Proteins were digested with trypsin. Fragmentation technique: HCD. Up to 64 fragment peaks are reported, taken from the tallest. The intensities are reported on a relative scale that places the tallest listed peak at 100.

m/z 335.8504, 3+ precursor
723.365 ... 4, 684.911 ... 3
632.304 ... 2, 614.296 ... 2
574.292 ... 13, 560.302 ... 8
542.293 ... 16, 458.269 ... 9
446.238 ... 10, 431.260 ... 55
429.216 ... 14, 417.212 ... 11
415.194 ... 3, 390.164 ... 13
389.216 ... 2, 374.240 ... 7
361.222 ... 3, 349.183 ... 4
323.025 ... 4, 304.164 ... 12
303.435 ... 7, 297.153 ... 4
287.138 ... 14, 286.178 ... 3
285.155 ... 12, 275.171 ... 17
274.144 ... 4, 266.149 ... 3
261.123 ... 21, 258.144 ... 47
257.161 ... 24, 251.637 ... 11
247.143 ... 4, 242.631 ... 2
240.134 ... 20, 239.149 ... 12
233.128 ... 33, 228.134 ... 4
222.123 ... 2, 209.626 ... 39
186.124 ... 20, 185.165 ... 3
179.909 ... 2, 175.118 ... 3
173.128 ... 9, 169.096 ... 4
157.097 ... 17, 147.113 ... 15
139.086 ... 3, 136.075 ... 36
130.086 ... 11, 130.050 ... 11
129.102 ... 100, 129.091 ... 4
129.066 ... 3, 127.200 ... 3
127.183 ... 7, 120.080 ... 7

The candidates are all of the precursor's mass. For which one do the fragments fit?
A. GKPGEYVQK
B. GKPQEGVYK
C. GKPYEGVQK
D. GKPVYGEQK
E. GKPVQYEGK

C fits best. b and y ions matched in the spectrum: 6 for A, 3 for B, 9 for C, 4 for D and 3 for E.

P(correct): 99%
What each peak is: y1-18 = 129.102, y4 = 431.260, y2-17 = 258.144, Imm-Y = 136.075, y2-18 = 257.161, b2 = 186.124, y2 = 275.171, y5-18 = 542.293, y1 = 147.113, b4-17 = 429.216, internal PYE = 390.164, internal GVQ = 285.155, y1-17 = 130.086, b4 = 446.238, y5 = 560.302, y3 = 374.240, b2-17 = 169.096, y7^3+ = 274.144, y6 = 723.365, b3-17 = 266.149, internal KPY = 389.216, b6 = 632.304, b6-18 = 614.296